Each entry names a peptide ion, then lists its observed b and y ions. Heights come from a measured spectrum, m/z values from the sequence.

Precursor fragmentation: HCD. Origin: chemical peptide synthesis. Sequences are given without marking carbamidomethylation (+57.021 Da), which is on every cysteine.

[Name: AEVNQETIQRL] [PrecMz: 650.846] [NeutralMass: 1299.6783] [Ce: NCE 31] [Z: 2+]
# mz;norm. int.;label
201.087;999;b2
288.203;134;y2
300.155;145;b3
414.198;87;b4
416.262;334;y3
529.346;281;y4
630.393;673;y5
759.436;780;y6
887.495;413;y7
1001.537;877;y8
1100.606;296;y9

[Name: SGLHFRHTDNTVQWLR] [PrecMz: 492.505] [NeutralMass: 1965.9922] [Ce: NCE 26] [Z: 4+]
# mz;norm. int.;label
175.119;83;y1
288.203;45;y2
301.674;18;y4²⁺
389.188;16;b10³⁺
395.204;15;b4
422.871;55;b11³⁺
474.282;261;y3
526.257;49;b9²⁺
583.279;327;b10²⁺
602.341;999;y4
633.802;804;b11²⁺
683.337;107;b12²⁺
701.409;22;y5

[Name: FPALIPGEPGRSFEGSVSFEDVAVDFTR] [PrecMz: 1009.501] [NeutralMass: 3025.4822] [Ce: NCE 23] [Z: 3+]
# mz;norm. int.;label
175.119;10;y1
245.128;48;b2
276.167;4;y2
316.166;99;b3
423.235;49;y3
429.250;300;b4
538.262;22;y4
542.334;671;b5
637.330;19;y5
639.386;12;b6
708.367;28;y6
749.888;16;b14²⁺
778.399;4;b15²⁺
807.436;36;y7
821.915;9;b16²⁺
825.451;34;b8
829.389;41;y15²⁺
871.449;33;b17²⁺
914.965;23;b18²⁺
922.463;27;y8
988.499;17;b19²⁺
1051.505;21;y9
1053.021;11;b20²⁺
1101.527;61;y20²⁺
1110.534;14;b21²⁺
1160.068;8;b22²⁺
1194.559;29;y22²⁺
1195.587;16;b23²⁺
1198.574;16;y10
1243.085;999;y23²⁺
1285.606;36;y11
1299.627;102;y24²⁺
1302.635;8;b25²⁺
1356.169;34;y25²⁺
1391.688;35;y26²⁺
1528.728;6;y14

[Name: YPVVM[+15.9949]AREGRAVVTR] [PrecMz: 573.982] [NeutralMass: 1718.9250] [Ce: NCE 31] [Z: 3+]
# mz;norm. int.;label
175.119;149;y1
261.123;163;b2
360.192;62;b3
379.735;999;y7²⁺
545.341;157;y5
631.343;79;y11²⁺
730.412;135;y13²⁺
773.414;96;b14²⁺
778.938;112;y14²⁺
962.476;182;b8

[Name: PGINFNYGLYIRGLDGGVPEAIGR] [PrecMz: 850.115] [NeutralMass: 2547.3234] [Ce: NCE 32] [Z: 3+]
# mz;norm. int.;label
155.081;984;b2
175.119;439;y1
268.166;556;b3
321.682;123;y6²⁺
382.208;293;b4
416.262;215;y4
529.277;174;b5
642.357;393;y6
643.320;105;b6
648.855;106;y13²⁺
786.928;307;y15²⁺
843.470;324;y16²⁺
847.438;189;b15²⁺
855.468;701;y9
871.981;890;y17²⁺
953.513;619;y18²⁺
953.994;512;b18²⁺
970.495;104;y10
976.489;110;b9
1002.521;182;b19²⁺
1010.534;868;y19²⁺
1084.068;749;y20²⁺
1140.601;205;y12
1141.090;999;y21²⁺
1197.632;256;y22²⁺
1226.143;430;y23²⁺

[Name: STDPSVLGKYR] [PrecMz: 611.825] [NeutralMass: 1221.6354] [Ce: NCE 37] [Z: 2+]
# mz;norm. int.;label
175.119;132;y1
189.087;99;b2
304.114;53;b3
318.695;34;y5²⁺
338.182;75;y2
368.229;23;y6²⁺
401.167;22;b4
411.745;46;y7²⁺
460.272;327;y8²⁺
466.277;48;y3
488.199;15;b5
517.785;17;y9²⁺
523.299;548;y4
587.267;10;b6
636.383;731;y5
735.451;313;y6
822.483;589;y7
919.536;999;y8
1034.563;115;y9

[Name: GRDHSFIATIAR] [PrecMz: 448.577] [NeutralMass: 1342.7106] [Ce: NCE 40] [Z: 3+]
# mz;norm. int.;label
175.119;944;y1
214.130;32;b2
233.611;404;b4²⁺
246.156;151;y2
277.128;594;b5²⁺
329.157;275;b3
350.662;117;b6²⁺
359.240;162;y3
460.288;480;y4
466.216;462;b4
531.325;999;y5
553.248;360;b5
644.409;364;y6
700.316;242;b6
791.477;75;y7
878.509;33;y8

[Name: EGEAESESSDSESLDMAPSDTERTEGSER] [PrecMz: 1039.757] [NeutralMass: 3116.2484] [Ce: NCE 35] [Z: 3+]
# mz;norm. int.;label
175.119;227;y1
187.071;250;b2
316.114;85;b3
387.151;98;b4
417.707;43;y7²⁺
448.215;259;y4
516.194;42;b5
532.752;299;y9²⁺
577.258;45;y5
603.226;80;b6
678.305;104;y6
682.308;595;y12²⁺
717.826;216;y13²⁺
783.347;999;y14²⁺
834.406;57;y7
840.860;169;y15²⁺
897.402;111;y16²⁺
940.918;204;y17²⁺
1005.439;134;y18²⁺
1048.955;414;y19²⁺
1064.497;202;y9
1106.469;116;y20²⁺
1149.985;302;y21²⁺
1193.501;53;y22²⁺
1258.022;262;y23²⁺
1301.538;62;y24²⁺
1363.608;57;y12

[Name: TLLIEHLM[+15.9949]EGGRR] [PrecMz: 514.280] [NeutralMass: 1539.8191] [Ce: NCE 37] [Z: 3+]
# mz;norm. int.;label
175.119;744;y1
215.139;999;b2
223.135;47;y4²⁺
328.223;139;b3
361.174;25;y6²⁺
417.716;55;y7²⁺
445.263;132;y4
486.246;274;y8²⁺
550.767;313;y9²⁺
574.306;53;y5
607.309;363;y10²⁺
663.851;440;y11²⁺
834.425;45;y7

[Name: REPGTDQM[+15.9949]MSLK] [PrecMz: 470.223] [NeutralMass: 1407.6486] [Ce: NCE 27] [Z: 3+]
# mz;norm. int.;label
147.113;450;y1
192.106;50;b3²⁺
220.616;37;b4²⁺
260.197;193;y2
271.140;55;b5²⁺
286.151;617;b2
313.156;31;y5²⁺
347.229;363;y3
377.185;105;y6²⁺
383.204;42;b3
392.683;83;b7²⁺
434.699;106;y7²⁺
440.225;999;b4
466.201;197;b8²⁺
478.269;607;y4
541.273;451;b5
575.237;30;b10²⁺
625.305;584;y5
656.300;380;b6
753.363;252;y6
784.358;164;b7
868.390;228;y7
931.394;32;b8

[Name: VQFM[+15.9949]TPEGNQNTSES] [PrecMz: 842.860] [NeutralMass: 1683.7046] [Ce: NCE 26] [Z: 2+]
# mz;norm. int.;label
228.134;559;b2
235.092;118;y2
322.124;208;y3
375.203;410;b3
423.172;169;y4
522.238;344;b4
623.286;562;b5
665.274;82;y6
779.317;80;y7
836.338;78;y8
849.381;131;b7
1020.445;92;b9
1062.433;999;y10
1148.504;198;b10
1163.481;192;y11
1262.547;144;b11
1363.595;134;b12

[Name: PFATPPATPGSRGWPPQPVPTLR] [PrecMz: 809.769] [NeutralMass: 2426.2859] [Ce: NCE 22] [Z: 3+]
# mz;norm. int.;label
245.128;119;b2
316.166;144;b3
417.213;463;b4
502.798;65;y9²⁺
514.266;38;b5
712.359;45;b14²⁺
783.404;29;b8
822.952;60;y15²⁺
873.442;20;b17²⁺
907.536;12;y8
957.521;111;y18²⁺
1004.589;26;y9
1006.047;999;y19²⁺
1056.571;111;y20²⁺
1092.090;198;y21²⁺
1165.624;20;y22²⁺